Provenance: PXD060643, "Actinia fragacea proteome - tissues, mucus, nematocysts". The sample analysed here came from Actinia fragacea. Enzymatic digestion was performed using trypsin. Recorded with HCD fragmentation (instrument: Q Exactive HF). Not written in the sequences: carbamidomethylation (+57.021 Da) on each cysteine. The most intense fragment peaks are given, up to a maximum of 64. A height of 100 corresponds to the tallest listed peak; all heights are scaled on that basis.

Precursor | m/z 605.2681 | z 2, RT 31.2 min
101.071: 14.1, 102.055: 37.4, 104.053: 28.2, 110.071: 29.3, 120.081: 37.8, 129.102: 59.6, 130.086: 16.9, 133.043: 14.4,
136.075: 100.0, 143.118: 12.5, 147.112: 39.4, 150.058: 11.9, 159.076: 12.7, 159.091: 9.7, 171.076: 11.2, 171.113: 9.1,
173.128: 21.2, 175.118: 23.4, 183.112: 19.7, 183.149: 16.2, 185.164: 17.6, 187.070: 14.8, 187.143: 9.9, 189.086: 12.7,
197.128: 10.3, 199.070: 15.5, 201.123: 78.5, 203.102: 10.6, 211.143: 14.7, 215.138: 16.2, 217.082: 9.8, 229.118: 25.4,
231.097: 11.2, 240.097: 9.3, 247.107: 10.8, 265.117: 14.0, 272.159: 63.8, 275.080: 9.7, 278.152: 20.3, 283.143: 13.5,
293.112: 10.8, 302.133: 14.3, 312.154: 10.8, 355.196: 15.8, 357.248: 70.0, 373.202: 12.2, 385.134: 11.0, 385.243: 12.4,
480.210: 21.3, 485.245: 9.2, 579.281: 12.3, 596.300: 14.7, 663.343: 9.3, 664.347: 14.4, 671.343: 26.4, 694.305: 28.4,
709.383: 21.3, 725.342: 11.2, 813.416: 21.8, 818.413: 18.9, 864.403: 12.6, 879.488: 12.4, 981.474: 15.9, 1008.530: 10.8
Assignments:
y1 147.112
y2 278.152
y4 480.210
y5 579.281
y6 694.305
y8 864.403
b2 217.082
y1-H2O 129.102
y1-NH3 130.086
b2-H2O 199.070
b4-H2O 385.134
a1 102.055
a2 189.086
imm. M 104.053
Sequence: ESEGLDVSDMK
Match probability: 99%
Molecular formula: C48H80N12O22S
Error: -1.2 ppm
Intensity explained: 24%
Backbone bonds with an ion: 7 of 10
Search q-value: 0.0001
From protein: Uncharacterized protein LOC116293368 (LOC116293368, A0A6P8HNP7)
Location: 118-128
Peptide ends: one end was not made by the enzyme
Residues whose order the peaks leave open: E1-S2, G4-L5, S8-D9